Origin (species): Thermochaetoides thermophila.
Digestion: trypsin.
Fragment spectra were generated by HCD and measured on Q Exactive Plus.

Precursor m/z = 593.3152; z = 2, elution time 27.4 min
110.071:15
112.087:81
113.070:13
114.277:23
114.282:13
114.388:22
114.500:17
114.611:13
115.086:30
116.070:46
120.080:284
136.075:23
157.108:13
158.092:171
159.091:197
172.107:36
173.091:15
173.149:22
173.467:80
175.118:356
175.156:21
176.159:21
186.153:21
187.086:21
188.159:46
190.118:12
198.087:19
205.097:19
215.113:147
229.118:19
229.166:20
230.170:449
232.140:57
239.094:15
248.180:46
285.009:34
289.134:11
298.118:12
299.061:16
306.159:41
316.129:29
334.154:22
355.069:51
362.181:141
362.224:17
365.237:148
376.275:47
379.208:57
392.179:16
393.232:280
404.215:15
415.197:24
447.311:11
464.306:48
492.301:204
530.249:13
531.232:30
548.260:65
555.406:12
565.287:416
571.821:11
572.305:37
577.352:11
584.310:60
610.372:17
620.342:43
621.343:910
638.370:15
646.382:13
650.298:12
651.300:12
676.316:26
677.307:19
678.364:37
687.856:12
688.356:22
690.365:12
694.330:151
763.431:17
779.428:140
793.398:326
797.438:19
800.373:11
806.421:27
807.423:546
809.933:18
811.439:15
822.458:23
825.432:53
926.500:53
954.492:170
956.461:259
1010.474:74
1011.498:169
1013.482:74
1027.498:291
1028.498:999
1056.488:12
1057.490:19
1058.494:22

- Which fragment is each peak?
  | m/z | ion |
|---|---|
| 175.118 | y1 +R |
| 232.140 | y2 +G |
| 379.208 | y3 +F |
| 565.287 | y4 +W |
| 694.330 | y5 +E |
| 793.398 | y6 +V |
| 393.232 | b1 +[+229.1629]-Y |
| 492.301 | b2 +V |
| 621.343 | b3 +E |
| 807.423 | b4 +W |
| 954.492 | b5 +F |
| 157.108 | y1-H2O |
| 158.092 | y1-NH3 |
| 215.113 | y2-NH3 |
| 362.181 | y3-NH3 |
| 548.260 | y4-NH3 |
| 676.316 | y5-H2O |
| 677.307 | y5-NH3 |
| 365.237 | a1 |
| 464.306 | a2 |
| 779.428 | a4 |
| 926.500 | a5 |
| 584.310 | p-H2O^2 |
| 205.097 | internal FG |
| 229.118 | internal VE |
| 298.118 | internal EW-H2O |
| 306.159 | internal WF-CO |
| 316.129 | internal EW |
| 334.154 | internal WF |
| 415.197 | internal VEW |
| 112.087 | Imm-R-NH3 |
| 120.080 | Imm-F |
| 136.075 | Imm-Y |
| 159.091 | Imm-W |
| 230.170 | tag ion |

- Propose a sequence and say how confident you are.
  1. [+229.1629]-YVEWFGR (confidence 99%)

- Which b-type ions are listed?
  b1, b2, b3, b4 and b5.